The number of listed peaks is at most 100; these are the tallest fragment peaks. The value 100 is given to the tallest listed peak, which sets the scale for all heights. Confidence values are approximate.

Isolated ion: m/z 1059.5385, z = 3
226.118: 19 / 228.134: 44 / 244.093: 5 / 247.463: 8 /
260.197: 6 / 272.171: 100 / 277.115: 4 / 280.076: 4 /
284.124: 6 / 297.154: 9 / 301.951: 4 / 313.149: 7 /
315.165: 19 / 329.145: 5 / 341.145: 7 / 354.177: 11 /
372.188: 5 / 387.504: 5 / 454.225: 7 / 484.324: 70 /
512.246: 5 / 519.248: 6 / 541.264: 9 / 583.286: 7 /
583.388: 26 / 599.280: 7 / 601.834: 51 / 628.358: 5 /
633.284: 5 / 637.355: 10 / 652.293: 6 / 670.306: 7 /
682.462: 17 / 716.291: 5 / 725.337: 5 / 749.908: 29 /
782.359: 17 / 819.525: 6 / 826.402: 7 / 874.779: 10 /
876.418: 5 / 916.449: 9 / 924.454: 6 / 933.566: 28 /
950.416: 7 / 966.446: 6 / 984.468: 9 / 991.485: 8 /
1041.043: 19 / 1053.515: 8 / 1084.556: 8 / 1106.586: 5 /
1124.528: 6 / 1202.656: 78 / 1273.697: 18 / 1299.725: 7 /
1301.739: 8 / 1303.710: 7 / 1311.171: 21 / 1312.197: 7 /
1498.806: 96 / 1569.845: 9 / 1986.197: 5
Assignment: (cam)-VASGPSPGEGISPQSAQAPQAPGDNHVVPVLR, low, 40% or none of these, low, 60%
Observed mass: 3175.594 Da
Explained peaks: 226.118 -> PQ internal; 228.134 -> b2; 244.093 -> GEG internal; 284.124 -> PGE internal; 297.154 -> b3-18; 313.149 -> SPQ internal; 315.165 -> b3; 329.145 -> SGPS internal; 341.145 -> PGEG internal; 354.177 -> b4-18; 372.188 -> b4; 454.225 -> PGEGI internal; 484.324 -> y4; 512.246 -> PQSAQ internal; 541.264 -> PGEGIS internal; 583.286 -> PQSAQA internal; 583.388 -> y5; 601.834 -> y11(2+); 637.355 -> y12(2+); 682.462 -> y6; 749.908 -> y14(2+); 819.525 -> y7; 933.566 -> y8; 991.485 -> b11-18; 1041.043 -> y20(2+); 1084.556 -> y21(2+); 1202.656 -> y11; 1273.697 -> y12; 1311.171 -> y26(2+); 1498.806 -> y14; 1569.845 -> y15

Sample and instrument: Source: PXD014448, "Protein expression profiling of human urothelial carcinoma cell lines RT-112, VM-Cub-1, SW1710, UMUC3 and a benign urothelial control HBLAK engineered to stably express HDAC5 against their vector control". Species: Homo sapiens. Proteolysis: trypsin. Acquired on Q Exactive with HCD.